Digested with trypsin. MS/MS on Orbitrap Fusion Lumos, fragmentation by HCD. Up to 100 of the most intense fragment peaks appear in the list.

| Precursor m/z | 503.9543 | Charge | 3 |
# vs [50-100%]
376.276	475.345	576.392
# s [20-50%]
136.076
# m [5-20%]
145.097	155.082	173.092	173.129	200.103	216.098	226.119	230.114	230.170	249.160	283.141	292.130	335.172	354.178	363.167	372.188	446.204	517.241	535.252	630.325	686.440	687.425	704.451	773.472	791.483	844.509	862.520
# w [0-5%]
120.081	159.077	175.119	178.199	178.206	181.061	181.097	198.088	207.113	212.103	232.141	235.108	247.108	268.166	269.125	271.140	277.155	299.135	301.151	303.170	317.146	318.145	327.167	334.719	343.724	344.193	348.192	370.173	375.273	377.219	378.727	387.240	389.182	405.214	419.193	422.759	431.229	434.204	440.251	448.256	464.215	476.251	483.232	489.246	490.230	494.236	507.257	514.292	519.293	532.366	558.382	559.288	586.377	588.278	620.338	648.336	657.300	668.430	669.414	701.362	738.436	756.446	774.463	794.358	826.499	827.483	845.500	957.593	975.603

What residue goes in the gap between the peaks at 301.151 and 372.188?
Observed difference: 71.037. Matching residue: alanine (A). Residue mass: 71.037.

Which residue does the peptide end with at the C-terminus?
Lysine, written K.

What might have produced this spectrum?
ATAGAYIASQTVK(tmt)
Estimated confidence: confident, 99%

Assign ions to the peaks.
imm. Y 136.076; a2 145.097; b2-H2O 155.082; int. AS 159.077; b2 173.092; int. SQ-H2O 198.088; int. AGA 200.103; int. AY-CO 207.113; int. QT-H2O 212.103; int. SQ 216.098; b3-H2O 226.119; int. QT 230.114; intact tag 230.170; int. AY 235.108; int. YI-CO 249.160; int. YI 277.155; b4-H2O 283.141; int. GAY 292.130; int. SQT-H2O 299.135; b4 301.151; int. SQT 317.146; y4-H2O 2+ 343.724; a5 344.193; int. AYI 348.192; b5-H2O 354.178; int. AGAY 363.167; b5 372.188; y1 376.276; y5-H2O 2+ 387.240; int. GAYI 405.214; y6-H2O 2+ 422.759; y2 475.345; a6 507.257; b6-H2O 517.241; b6 535.252; y3-H2O 558.382; y3 576.392; a7 620.338; b7-H2O 630.325; b7 648.336; y4-H2O 686.440; y4-NH3 687.425; b8-H2O 701.362; y4 704.451; y5-H2O 773.472; y5-NH3 774.463; y5 791.483; y6-H2O 844.509; y6-NH3 845.500; y6 862.520; y7-H2O 957.593; y7 975.603

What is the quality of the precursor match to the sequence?
With a calculated m/z of 503.9540, the error comes to +0.6 ppm.

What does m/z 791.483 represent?
m/z 791.483 is labelled y5, which refers to the last 5 residues (SQTVK), charge 1+.

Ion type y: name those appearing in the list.
y1, y2, y3, y4, y5, y6 and y7.